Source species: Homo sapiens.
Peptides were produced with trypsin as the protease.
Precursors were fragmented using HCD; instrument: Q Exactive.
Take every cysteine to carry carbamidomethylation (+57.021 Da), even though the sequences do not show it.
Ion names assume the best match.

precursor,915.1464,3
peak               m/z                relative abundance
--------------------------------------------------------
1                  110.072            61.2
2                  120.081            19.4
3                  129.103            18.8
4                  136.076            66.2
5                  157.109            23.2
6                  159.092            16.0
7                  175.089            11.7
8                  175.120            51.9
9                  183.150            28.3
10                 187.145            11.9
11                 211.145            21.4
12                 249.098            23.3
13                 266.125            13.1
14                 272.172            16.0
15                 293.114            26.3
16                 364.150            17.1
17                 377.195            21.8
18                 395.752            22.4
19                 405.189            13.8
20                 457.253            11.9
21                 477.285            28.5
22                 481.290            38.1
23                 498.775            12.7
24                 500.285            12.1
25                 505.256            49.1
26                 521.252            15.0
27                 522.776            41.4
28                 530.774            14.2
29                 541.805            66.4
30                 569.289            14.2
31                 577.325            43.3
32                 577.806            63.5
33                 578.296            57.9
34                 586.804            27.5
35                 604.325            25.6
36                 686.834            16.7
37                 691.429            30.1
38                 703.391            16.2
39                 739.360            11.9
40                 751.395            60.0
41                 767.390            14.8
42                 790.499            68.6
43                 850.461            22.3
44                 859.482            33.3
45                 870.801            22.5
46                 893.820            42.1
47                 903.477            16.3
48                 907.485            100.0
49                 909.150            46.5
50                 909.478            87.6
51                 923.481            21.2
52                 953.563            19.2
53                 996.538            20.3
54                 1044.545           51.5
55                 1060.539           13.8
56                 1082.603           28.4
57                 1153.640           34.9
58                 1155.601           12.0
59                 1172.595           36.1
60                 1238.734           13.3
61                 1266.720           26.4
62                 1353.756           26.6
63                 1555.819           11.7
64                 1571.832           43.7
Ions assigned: y1 175.12; y3 377.20; y5 505.26; y6 604.33; y7 751.40; y8 850.46; y9 907.49; y10 1044.55; y10++ 522.78; y11 1172.60; y11++ 586.80; y13++ 739.36; b5 481.29; b7 691.43; b8 790.50; b8++ 395.75; b9 953.56; b9++ 477.29; b10 1082.60; b10++ 541.81; b11 1153.64; b11++ 577.33; b12 1266.72; b13 1353.76; b14 1571.83; y1-H2O 157.11; y11-NH3++ 578.30; a12 1238.73; p-H2O+++ 909.15; p-NH3+++ 909.48; PL-CO internal 183.15; PL internal 211.15; QH internal 266.13; YE internal 293.11; YEA internal 364.15; immonium H 110.07; immonium F 120.08; immonium Y 136.08; immonium W 159.09
Peptide call: RPAGVPLVYEALSW[+31.9898]QHGVFVGAAMR
Estimated confidence: fairly high, 90%
Chemical formula: C125H191N35O33S; Precursor error: +4.0 ppm; Explained intensity: 75%; Bond coverage: 17 of 24; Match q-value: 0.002; Protein match: Phosphoenolpyruvate carboxykinase, cytosolic [GTP] (PCK1, P35558); Location: 437-461; Protein's organism: Homo sapiens